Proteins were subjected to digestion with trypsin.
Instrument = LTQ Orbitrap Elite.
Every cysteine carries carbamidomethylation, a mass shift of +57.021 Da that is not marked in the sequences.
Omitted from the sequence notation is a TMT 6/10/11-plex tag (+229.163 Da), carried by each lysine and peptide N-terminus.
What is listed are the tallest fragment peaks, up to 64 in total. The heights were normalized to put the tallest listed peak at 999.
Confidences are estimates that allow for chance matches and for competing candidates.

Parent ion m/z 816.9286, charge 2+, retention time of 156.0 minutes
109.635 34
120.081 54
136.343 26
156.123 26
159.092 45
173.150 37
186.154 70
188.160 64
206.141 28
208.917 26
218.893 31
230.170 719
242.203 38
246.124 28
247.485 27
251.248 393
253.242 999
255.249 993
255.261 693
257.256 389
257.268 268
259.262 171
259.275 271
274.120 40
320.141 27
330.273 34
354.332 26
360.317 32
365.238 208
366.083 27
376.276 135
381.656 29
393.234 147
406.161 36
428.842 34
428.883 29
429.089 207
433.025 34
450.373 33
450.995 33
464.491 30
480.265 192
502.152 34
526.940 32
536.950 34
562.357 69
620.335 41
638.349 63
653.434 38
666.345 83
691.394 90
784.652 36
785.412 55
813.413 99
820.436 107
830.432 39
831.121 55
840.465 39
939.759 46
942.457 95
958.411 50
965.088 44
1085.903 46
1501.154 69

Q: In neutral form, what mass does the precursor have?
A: Neutral mass = 2 × (m/z − 1.00728) = 1631.843 Da.

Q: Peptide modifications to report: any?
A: Negative.

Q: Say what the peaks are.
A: 120.081 F immonium | 159.092 W immonium | 230.170 intact tag | 365.238 a1 | 376.276 y1 | 393.234 b1 | 480.265 b2 | 562.357 y2 | 638.349 a3 | 666.345 b3 | 691.394 y3 | 813.413 b4 | 820.436 y4 | 942.457 b5

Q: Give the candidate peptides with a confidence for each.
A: YSWFEEWK
Confidence: high, 99%

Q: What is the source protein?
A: All-trans-retinol 13,14-reductase (A0A3Q2CY84), residues 465 to 472; the same sequence is also encoded elsewhere (other genes: 3).